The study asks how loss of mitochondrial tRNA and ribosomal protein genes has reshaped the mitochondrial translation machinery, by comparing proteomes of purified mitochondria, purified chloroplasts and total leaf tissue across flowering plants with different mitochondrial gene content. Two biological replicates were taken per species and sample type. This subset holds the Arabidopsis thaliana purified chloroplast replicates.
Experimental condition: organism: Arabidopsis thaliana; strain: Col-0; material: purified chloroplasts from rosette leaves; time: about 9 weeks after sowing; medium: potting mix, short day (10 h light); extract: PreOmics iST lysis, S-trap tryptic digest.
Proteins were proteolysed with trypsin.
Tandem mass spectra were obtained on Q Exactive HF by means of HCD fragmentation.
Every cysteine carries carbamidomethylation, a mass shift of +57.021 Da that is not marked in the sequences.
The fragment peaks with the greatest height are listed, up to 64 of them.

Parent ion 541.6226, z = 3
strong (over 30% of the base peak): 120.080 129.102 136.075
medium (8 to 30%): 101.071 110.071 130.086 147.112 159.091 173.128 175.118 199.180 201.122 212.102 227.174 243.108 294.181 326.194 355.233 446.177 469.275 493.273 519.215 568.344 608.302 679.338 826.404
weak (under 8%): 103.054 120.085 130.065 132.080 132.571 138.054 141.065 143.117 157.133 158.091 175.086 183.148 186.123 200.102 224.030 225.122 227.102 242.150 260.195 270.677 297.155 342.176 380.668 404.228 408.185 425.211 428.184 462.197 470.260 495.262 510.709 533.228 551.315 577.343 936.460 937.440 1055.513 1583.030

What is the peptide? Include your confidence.
#1 LIQNVTQFADAQFK, 99%

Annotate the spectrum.
Imm-Q at 101.071, Imm-F at 120.080, y1-H2O at 129.102, y1-NH3 at 130.086, y1 at 147.112, int(VT-CO) at 173.128, a2 at 199.180, int(AQ) at 200.102, int(VT) at 201.122, b2 at 227.174, int(IQ) at 242.150, int(QN) at 243.108, y2 at 294.181, int(QNV) at 342.176, b3 at 355.233, y3-H2O at 404.228, int(QFAD) at 462.197, b4 at 469.275, y4 at 493.273, b5-NH3 at 551.315, b5 at 568.344, y5 at 608.302, y6 at 679.338, y7 at 826.404, y8-H2O at 936.460, y8-NH3 at 937.440, y9 at 1055.513

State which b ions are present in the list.
b2, b3, b4 and b5.

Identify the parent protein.
AtTam37 zinc finger domain-containing protein (Q9FN40, Arabidopsis thaliana), residues 8 to 21 (other genes whose proteins hold it: 5).

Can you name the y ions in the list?
y1, y2, y4, y5, y6, y7 and y9.